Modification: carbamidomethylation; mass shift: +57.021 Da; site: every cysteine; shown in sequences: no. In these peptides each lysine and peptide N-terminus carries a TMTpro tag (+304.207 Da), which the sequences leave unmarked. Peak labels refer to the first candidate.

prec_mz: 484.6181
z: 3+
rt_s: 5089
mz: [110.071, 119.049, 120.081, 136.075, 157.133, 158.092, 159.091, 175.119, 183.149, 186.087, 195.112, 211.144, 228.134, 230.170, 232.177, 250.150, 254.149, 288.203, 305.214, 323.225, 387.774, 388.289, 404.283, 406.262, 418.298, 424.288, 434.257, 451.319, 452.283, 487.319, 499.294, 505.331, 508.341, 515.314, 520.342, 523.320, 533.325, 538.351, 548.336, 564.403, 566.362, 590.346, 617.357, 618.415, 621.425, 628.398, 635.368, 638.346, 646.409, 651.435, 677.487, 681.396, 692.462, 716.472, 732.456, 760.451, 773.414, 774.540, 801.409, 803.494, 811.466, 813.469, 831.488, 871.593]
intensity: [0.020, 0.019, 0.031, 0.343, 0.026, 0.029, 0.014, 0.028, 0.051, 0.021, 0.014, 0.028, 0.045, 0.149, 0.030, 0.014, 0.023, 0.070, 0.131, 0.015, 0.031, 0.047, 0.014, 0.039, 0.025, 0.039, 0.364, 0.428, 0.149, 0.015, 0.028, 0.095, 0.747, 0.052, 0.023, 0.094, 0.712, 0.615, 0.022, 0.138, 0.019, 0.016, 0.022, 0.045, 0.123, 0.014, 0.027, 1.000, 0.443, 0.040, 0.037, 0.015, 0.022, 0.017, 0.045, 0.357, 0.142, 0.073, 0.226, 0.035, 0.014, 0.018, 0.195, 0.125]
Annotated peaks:
* 451.319 = y1
* 538.351 = y2
* 651.435 = y3
* 452.283 = b1
* 523.320 = b2
* 638.346 = b3
* 801.409 = b4
* 520.342 = y2-H2O
* 424.288 = a1
* 773.414 = a4
* 120.081 = immonium F
* 136.075 = immonium Y
* 305.214 = whole tag
Top hit: FADYISK
Chance of being right: 0.98
Mass error: +0.5 ppm
Bond coverage: 6 of 6
Protein match: PRA1 family protein 3 (Arl6ip5, Q8R5J9)
Organism: Mus musculus
Order taken from the database: none

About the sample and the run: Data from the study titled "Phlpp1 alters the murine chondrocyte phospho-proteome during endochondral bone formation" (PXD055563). The analysed material came from Mus musculus. Conditions of this sample: material: chondrocytes; extract: total protein (unenriched); fraction: 01. Digestion enzyme: trypsin. Data acquired on Orbitrap Fusion Lumos.